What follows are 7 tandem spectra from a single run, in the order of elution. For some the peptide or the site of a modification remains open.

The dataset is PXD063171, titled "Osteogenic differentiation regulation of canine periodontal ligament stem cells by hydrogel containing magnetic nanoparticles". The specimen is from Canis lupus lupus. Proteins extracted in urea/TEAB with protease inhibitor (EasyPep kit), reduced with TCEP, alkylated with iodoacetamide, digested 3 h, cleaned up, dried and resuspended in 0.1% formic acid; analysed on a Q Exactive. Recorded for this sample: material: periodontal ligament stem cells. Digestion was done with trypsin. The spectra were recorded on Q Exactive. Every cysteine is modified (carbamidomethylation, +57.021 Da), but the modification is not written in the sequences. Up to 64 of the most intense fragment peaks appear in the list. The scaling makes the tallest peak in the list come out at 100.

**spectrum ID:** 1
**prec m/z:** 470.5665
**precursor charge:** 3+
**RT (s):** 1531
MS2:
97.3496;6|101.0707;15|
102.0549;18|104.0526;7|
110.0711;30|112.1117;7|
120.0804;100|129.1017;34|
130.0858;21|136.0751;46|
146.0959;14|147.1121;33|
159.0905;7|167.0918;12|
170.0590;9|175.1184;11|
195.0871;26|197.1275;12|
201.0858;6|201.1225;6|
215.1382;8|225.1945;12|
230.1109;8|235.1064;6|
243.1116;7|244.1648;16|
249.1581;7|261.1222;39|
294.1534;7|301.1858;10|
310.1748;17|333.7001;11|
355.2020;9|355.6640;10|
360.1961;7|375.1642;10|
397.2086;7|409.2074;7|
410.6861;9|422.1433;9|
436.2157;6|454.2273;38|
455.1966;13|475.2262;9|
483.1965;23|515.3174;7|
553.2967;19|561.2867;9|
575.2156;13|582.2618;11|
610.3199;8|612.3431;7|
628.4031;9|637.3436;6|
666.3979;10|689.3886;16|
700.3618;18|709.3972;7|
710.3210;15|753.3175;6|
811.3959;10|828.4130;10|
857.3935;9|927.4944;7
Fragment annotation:
147.11 y1
310.17 y2
397.21 y3
454.23 y4
553.30 y5
700.36 y6
828.41 y7
927.49 y8
561.29 y10++
483.20 b4
582.26 b5
710.32 b6
355.66 b6++
857.39 b7
129.10 y1-H2O
130.09 y1-NH3
436.22 y4-H2O
811.40 y7-NH3
261.12 a2
167.09 int. GH-CO
195.09 int. GH
294.15 int. GHV
101.07 imm. Q
110.07 imm. H
120.08 imm. F
136.08 imm. Y
Candidate peptides:
#1 (+26.02)-DFGHVQFVGSYK (confidence 85%)
Error: +0.1 ppm; Share of listed intensity explained: 62%; Cleavages seen: 9 of 11; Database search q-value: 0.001; From protein: EGF-like repeat and discoidin I-like domain-containing protein 3 (EDIL3, A0A8C0Q139); Species: Canis lupus; Observed mass: 1408.678 Da; Residues the ladder does not order: D1-F2, G3-H4

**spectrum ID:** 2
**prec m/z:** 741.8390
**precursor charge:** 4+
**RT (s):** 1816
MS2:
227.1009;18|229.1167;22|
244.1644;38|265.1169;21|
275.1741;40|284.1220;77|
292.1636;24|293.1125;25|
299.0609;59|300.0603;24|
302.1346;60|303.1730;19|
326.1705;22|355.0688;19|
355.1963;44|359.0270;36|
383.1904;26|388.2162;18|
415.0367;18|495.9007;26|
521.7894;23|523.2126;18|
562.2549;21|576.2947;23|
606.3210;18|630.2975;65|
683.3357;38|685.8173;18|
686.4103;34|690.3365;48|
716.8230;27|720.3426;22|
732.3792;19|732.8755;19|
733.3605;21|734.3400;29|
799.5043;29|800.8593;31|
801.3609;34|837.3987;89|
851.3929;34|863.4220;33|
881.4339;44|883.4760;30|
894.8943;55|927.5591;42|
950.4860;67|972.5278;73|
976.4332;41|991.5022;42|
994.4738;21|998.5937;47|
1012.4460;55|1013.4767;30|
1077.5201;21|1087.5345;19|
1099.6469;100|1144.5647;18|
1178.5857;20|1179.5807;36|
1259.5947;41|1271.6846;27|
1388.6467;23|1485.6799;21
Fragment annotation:
303.17 y2
576.29 y4
690.34 y5
837.40 y6
950.49 y7
1087.53 y8
1144.56 y9
1259.59 y10
630.30 y10++
1388.65 y11
1485.68 y12
495.90 y12+++
800.86 y13++
851.39 y14++
894.89 y15++
976.43 y16++
292.16 b2
683.34 b5
881.43 b7
685.82 y11-H2O++
734.34 y12-H2O++
863.42 b7-H2O
994.47 b8-H2O
801.36 y13++ 13C
Candidate peptides:
#1 YKVEYPTMYSTDPEN(+0.98)GHLFNCIQR picked at isotope +1 (confidence 90%)
Share of listed intensity explained: 39%; Cleavages seen: 17 of 23; From protein: Glutathione S-transferase 3, mitochondrial (MGST3, A0A8C0T101); Species: Canis lupus; Observed mass: 2963.327 Da (M+1 peak); Residues the ladder does not order: Y1-K2, V3-Y5, P6-T7, C21-I22, Q23-R24

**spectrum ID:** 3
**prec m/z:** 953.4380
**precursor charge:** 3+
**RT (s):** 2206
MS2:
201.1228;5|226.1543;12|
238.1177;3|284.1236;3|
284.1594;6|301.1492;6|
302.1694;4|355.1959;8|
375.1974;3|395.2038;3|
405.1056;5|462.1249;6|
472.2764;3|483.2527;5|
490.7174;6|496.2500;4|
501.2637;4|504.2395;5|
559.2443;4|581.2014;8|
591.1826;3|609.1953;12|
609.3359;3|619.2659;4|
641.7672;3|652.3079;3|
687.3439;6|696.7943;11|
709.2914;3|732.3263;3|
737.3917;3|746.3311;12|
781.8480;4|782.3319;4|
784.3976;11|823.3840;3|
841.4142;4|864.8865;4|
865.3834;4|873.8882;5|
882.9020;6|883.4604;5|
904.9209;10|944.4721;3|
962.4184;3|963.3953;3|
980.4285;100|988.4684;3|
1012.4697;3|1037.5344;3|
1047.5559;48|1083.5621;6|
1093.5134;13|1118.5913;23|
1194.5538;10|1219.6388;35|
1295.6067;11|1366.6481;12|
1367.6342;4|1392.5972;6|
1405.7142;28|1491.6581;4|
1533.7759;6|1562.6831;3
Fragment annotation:
375.20 y3
504.24 y4
619.27 y5
782.33 y6
980.43 y8
490.72 y8++
1093.51 y9
1194.55 y10
1295.61 y11
1366.65 y12
1012.47 y18++
405.11 b3
462.12 b4
609.20 b5
1392.60 b12
696.79 b12++
1491.66 b13
746.33 b13++
1562.68 b14
781.85 b14++
882.90 b16++
962.42 y8-H2O
963.40 y8-NH3
591.18 b5-H2O
873.89 b16-H2O++
581.20 a5
226.15 int. PK
Candidate peptides:
#1 DECGFPKPPSYNVATTLPTYDEAER picked at isotope +1 (confidence 99%)
Share of listed intensity explained: 50%; Cleavages seen: 14 of 24; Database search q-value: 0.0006; From protein: Nedd4 family interacting protein 1 (NDFIP1, A0A8C0M5C2); Species: Canis lupus; Observed mass: 2857.292 Da (M+1 peak); Residues the ladder does not order: D1-C3, P6-K7, P8-N12, P18-T19, A23-R25

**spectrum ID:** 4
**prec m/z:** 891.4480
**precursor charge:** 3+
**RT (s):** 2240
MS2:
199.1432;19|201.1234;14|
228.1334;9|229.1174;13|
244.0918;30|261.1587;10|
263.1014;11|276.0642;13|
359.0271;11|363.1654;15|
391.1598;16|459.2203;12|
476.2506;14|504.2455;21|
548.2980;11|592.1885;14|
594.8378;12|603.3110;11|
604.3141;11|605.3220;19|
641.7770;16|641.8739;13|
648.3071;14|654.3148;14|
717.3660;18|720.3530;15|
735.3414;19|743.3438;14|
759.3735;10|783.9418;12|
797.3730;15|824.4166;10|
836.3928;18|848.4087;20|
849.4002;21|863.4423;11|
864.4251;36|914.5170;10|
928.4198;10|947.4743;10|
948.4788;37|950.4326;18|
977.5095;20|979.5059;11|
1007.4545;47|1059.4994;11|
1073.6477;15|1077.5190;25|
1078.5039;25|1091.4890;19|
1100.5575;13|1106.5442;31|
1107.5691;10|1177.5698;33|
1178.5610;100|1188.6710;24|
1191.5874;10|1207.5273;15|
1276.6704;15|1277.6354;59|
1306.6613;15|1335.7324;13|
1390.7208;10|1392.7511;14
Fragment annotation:
648.31 y6
735.34 y7
836.39 y8
950.43 y9
1007.45 y10
1078.50 y11
1207.53 y12
199.14 b2
1073.65 b11
1188.67 b12
594.84 b12++
1335.73 b13
1277.64 y25-H2O++
824.42 b16-NH3++
228.13 int. VAG
Candidate peptides:
#1 VVAGVLHLGNIDFEEAGNTSGGCNLK picked at isotope +1 (confidence 90%)
Share of listed intensity explained: 27%; Cleavages seen: 11 of 25; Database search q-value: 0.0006; From protein: Unconventional myosin-VI (MYO6, A0A8C0MV85); Species: Canis lupus; Observed mass: 2671.322 Da (M+1 peak); Residues the ladder does not order: A3-I11, G21-K26

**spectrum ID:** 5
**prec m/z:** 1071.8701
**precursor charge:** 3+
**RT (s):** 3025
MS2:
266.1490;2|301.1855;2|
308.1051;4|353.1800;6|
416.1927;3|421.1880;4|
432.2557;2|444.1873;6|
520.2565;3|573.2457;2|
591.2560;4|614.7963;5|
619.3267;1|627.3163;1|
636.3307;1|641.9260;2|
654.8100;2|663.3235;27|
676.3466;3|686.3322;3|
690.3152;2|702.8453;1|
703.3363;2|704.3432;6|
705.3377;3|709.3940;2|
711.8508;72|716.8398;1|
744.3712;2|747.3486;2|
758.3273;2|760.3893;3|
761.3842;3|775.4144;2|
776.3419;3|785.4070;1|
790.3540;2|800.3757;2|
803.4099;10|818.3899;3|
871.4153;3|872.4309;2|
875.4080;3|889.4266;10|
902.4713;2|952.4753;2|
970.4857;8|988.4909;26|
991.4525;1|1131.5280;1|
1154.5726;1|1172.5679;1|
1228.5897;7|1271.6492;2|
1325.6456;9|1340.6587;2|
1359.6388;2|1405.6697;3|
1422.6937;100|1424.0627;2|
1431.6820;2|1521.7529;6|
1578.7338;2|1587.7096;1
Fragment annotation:
432.26 y4
760.39 y7
1131.53 y10
1228.59 y11
614.80 y11++
1325.65 y12
663.32 y12++
1422.69 y13
711.85 y13++
1521.75 y14
761.38 y14++
747.35 b8
818.39 b9
889.43 b10
988.49 b11
1172.57 b13
1271.65 b14
1431.68 b15
1578.73 b16
654.81 y12-NH3++
1405.67 y13-NH3
702.85 y13-H2O++
703.34 y13-NH3++
800.38 b9-H2O
871.42 b10-H2O
970.49 b11-H2O
1154.57 b13-H2O
308.11 int. CF
421.19 int. CFL
444.19 int. PSVC
520.26 int. VCFL
591.26 int. PSVCF
704.34 int. PSVCFL
Candidate peptides:
#1 VLSSSGSEAAVPSVCFLVPPPNQEAQEAVSR picked at isotope +1 (confidence 99%)
Share of listed intensity explained: 82%; Cleavages seen: 15 of 30; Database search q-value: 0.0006; From protein: Plectin (PLEC, A0A8I3N0L9); Species: Canis lupus; Observed mass: 3212.588 Da (M+1 peak); Residues the ladder does not order: V1-E8, P12-S13, N22-E24, A25-E27, A28-R31

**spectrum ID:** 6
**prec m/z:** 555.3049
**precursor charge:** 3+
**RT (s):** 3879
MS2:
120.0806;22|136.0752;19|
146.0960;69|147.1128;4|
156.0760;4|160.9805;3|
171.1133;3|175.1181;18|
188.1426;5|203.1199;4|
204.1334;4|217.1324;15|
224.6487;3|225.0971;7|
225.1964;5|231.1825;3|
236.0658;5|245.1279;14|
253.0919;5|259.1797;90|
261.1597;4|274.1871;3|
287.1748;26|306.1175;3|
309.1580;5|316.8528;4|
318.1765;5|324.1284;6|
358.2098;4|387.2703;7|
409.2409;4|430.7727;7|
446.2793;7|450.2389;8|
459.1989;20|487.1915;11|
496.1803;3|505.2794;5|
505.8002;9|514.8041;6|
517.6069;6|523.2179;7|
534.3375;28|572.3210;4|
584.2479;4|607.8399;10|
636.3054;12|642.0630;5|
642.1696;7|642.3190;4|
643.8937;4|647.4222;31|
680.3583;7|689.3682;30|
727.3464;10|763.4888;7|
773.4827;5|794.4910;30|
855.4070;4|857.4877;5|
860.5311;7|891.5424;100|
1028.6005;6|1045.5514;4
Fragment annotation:
175.12 y1
274.19 y2
387.27 y3
534.34 y4
647.42 y5
794.49 y6
891.54 y7
446.28 y7++
1028.60 y8
514.80 y8++
572.32 y9++
607.84 y10++
689.37 y11++
287.17 b2
450.24 b3
636.31 b5
680.36 y11-H2O++
259.18 a2
217.13 int. PF-CO
225.10 int. DH-CO
245.13 int. PF
253.09 int. DH
261.16 int. FI
324.13 int. ADH
358.21 int. PFI
487.19 int. YADH
505.28 int. PFIF
120.08 imm. F
136.08 imm. Y
Candidate peptides:
#1 (+26.02)-LFYADHPFIFLVR (confidence 85%)
Error: +0.4 ppm; Share of listed intensity explained: 68%; Cleavages seen: 11 of 12; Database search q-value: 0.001; From protein: Serpin H1 (SERPINH1, A0A8C0SYC6); Species: Canis lupus; Observed mass: 1662.893 Da; Residues the ladder does not order: L1-F2

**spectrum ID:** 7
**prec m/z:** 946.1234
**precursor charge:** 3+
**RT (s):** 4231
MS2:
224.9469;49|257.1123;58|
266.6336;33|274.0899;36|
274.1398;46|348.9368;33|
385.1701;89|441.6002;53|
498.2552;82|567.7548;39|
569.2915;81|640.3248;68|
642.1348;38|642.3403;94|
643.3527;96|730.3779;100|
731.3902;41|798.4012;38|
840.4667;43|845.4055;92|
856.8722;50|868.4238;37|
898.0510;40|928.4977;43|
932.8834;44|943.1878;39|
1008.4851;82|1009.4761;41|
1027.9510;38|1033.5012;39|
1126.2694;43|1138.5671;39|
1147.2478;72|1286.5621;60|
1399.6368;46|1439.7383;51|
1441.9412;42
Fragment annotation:
643.35 y6
730.38 y7
845.41 y8
1008.49 y9
1286.56 y11
1399.64 y12
257.11 b2
385.17 b3
498.26 b4
569.29 b5
640.32 b6
Candidate peptides:
#1 (+27.99)-VEQIAAIAQELNELDYYDSPSVNAR (confidence 40%)
Observed mass: 2835.348 Da